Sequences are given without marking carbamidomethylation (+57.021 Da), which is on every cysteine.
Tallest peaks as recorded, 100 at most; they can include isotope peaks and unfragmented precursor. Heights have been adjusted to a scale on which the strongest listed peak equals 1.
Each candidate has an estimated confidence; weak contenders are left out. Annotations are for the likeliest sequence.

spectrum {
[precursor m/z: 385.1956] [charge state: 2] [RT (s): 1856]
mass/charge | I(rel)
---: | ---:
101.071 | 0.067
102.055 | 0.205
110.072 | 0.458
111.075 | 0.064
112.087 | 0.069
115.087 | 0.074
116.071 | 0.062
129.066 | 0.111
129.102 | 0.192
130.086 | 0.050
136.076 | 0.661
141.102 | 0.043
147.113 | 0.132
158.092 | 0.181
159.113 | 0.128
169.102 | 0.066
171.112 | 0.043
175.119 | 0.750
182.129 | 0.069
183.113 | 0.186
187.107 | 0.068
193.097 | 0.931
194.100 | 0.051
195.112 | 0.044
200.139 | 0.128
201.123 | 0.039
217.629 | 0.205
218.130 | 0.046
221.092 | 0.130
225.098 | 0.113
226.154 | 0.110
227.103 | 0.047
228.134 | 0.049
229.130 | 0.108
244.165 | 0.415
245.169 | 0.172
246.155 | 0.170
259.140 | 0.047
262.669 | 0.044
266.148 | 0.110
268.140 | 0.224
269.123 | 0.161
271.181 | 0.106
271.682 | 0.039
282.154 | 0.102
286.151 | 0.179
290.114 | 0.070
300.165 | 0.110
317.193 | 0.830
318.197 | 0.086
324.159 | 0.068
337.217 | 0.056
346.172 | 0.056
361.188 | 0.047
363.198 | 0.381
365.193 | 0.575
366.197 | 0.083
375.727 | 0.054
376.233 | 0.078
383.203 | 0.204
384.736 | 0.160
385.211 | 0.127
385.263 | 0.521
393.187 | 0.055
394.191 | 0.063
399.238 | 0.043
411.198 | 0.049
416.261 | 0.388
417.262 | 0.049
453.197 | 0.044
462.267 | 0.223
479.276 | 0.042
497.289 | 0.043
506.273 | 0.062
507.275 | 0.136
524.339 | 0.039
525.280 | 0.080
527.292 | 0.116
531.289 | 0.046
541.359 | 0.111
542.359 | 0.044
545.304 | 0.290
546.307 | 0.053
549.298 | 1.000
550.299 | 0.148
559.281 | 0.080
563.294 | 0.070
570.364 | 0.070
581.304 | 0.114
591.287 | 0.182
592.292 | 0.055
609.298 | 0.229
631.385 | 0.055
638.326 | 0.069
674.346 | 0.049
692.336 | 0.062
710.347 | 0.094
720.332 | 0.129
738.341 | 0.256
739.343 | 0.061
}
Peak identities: 112.087 Imm-R-NH3 | 136.076 Imm-Y | 158.092 y_1-NH3 | 175.119 y_1 | 193.097 a_2 | 194.100 a_2 isotope | 221.092 b_2 | 259.140 y_2-NH3 | 266.148 y_5-H2O^2 | 290.114 b_3-H2O | 346.172 y_3-NH3 | 363.198 y_3 | 462.267 y_4 | 531.289 y_5-H2O | 549.298 y_5 | 550.299 y_5 isotope
Match: GYSVSTR, probability 0.99
Modifications: none
Calculated monoisotopic mass: 768.3766 Da
Matched intensity: 31%
Bonds covered: 4 of 6
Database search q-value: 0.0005
Taxon: Mus musculus
Measured neutral mass: 768.377 Da
Stretches of unproven order: G1-Y2, S5-T6

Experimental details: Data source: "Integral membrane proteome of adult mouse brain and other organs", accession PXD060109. Species sampled: Mus musculus. Label-free quantitative proteomics of integral membrane fractions from brain and other organs of adult wild-type mice, used to compare the abundance of calcium transport systems (PMCA, NCX, SERCA) across tissues. There is one run per tissue. Experimental condition: genotype: wild type; material: kidney; extract: integral membrane fraction (carbonate-extracted); time: adult. Peptides were produced with trypsin as the protease.